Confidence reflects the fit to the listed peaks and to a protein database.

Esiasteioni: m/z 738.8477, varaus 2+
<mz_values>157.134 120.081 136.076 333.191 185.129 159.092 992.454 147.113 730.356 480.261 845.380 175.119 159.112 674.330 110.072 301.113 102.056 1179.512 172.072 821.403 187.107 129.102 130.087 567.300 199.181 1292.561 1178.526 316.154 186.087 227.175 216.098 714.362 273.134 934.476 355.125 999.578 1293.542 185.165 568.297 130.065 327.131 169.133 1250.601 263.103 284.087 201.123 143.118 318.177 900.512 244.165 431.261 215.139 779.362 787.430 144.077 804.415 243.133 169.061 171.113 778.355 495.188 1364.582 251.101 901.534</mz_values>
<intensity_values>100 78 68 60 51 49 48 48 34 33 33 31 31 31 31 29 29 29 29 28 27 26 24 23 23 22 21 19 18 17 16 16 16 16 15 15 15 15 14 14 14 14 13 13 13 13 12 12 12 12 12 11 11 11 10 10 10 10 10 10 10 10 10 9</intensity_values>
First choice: LANGEFDYSFWK
Conf.: 99%
Lower-ranked matches: n/a
Mods: none | Molecular formula: C71H93N15O20 | Precursor error: +5.9 ppm | Matched intensity: 56% | Bonds covered: 9 of 11 | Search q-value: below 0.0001 | Order not shown by the fragments: L1-A2, G4-E5
Peak identities: 147.11: y1, 333.19: y2, 480.26: y3, 567.30: y4, 730.36: y5, 845.38: y6, 992.45: y7, 1178.53: y9, 1292.56: y10, 185.13: b2, 129.10: y1-H2O, 130.09: y1-NH3, 157.13: a2, 144.08: internal NG-CO, 172.07: internal NG, 186.09: internal AN, 251.10: internal YS, 263.10: internal FD, 301.11: internal NGE, 102.06: Imm-E, 120.08: Imm-F, 136.08: Imm-Y, 159.09: Imm-W

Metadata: The runs appear to be proteomic (1 µg total) injections of what may be sand samples, possibly extracted with acetic acid. They fall into two groups (e1 and e2) with three runs each. Digestion was done with trypsin. Spectra were acquired by HCD fragmentation.